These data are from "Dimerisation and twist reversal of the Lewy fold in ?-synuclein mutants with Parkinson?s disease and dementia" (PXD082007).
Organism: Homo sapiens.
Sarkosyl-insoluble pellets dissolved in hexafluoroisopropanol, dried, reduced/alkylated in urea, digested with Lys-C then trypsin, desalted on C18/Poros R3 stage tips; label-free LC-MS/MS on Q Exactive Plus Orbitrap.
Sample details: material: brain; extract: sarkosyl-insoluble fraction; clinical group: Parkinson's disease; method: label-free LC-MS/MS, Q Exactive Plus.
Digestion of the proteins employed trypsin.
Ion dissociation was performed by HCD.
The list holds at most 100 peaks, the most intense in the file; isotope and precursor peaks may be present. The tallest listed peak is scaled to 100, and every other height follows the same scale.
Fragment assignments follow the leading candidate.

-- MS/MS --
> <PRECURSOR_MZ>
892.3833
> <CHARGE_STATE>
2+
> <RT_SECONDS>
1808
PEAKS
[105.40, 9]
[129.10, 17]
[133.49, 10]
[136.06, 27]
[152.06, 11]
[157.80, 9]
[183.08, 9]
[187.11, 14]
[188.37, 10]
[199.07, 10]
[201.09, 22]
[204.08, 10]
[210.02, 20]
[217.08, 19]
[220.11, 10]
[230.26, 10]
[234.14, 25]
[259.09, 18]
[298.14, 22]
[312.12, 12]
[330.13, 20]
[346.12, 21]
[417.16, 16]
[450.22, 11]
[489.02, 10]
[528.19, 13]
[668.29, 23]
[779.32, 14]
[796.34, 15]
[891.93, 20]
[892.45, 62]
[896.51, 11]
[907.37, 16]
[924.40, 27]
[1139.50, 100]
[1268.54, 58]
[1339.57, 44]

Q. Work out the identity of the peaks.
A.
y2 +SK 234.14
y4 +DT 450.22
y5 +W[Dioxidation] 668.29
y6 +Q 796.34
y7 +Q 924.40
y9 +SQ 1139.50
y10 +E 1268.54
y11 +A 1339.57
b2 +VS 187.11
y1-18 129.10
y6-17 779.32
y7-17 907.37
b3-18 298.14
int. EA-18 183.08
int. SE-18 199.07
int. EA 201.09
int. SE 217.08
int. EE 259.09
int. EEA-18 312.12
int. EEA 330.13
int. SEE 346.12
int. SEEA 417.16

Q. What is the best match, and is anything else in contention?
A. VSEEAESQQQW[Dioxidation]DTSK (confidence 90%)

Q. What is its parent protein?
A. Spectrin beta chain, non-erythrocytic 1 (SPTBN1, Q01082), residues 2109 to 2123.

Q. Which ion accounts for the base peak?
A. What appears at m/z 1139.50 is y9, namely the last 9 residues (SQQQWDTSK), charge 1+.

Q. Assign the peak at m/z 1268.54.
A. For m/z 1268.54, the assignment is y10: the last 10 residues (ESQQQWDTSK), charge 1+.

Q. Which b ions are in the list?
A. b2.